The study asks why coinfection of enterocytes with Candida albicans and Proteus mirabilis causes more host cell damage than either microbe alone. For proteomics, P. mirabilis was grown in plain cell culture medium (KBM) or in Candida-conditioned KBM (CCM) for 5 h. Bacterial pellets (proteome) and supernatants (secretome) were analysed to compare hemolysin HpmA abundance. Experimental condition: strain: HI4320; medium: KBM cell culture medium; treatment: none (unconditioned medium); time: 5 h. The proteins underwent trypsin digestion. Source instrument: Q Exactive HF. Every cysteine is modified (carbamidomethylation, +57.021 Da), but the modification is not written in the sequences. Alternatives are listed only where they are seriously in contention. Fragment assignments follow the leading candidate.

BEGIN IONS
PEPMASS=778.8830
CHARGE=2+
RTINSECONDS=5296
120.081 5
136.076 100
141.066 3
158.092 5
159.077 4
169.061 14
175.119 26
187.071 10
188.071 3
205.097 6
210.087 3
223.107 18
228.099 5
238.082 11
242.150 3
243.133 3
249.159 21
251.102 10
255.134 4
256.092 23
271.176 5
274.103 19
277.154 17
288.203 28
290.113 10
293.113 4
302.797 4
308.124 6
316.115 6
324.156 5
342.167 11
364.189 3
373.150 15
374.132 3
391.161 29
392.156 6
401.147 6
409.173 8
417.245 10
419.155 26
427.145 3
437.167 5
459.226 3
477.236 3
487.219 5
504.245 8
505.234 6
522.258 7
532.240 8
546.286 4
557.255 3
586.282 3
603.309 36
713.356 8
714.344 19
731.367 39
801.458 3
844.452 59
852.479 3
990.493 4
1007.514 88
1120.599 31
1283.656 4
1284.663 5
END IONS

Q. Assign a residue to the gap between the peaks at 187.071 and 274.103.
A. Measured gap 87.032 versus residue mass 87.032: a match to serine (S).

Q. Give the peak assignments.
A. imm. Y = 136.08; y8 = 1007.51; y7 = 844.45; y6 = 731.37; y5 = 603.31; y9 = 1120.60; y2 = 288.20; y1 = 175.12; b4-18 = 419.16; b3-18 = 256.09; internal YL-28 = 249.16; y6-17 = 714.34; b3 = 274.10; internal SY-28 = 223.11; internal YL = 277.15; b2-18 = 169.06; internal SY = 251.10; y3 = 417.25; b2 = 187.07; internal GSY-18 = 290.11; b5-18 = 532.24; a4 = 409.17; y6-18 = 713.36; internal GSY = 308.12; internal GEE = 316.12; b4 = 437.17; y1-17 = 158.09; y2-17 = 271.18; y10 iso1 = 1284.66; y10 = 1283.66; a2 = 159.08; y4 = 546.29; y8-17 = 990.49; internal EL = 243.13; y5-17 = 586.28; internal SYL = 364.19; internal IQ = 242.15

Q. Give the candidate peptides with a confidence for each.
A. {"EGSYLYIQGEELR": 0.99}

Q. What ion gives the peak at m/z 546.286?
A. m/z: 546.286 | Ion: y4 | Description: the last 4 residues (EELR), charge 1+

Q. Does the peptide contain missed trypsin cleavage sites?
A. None were missed.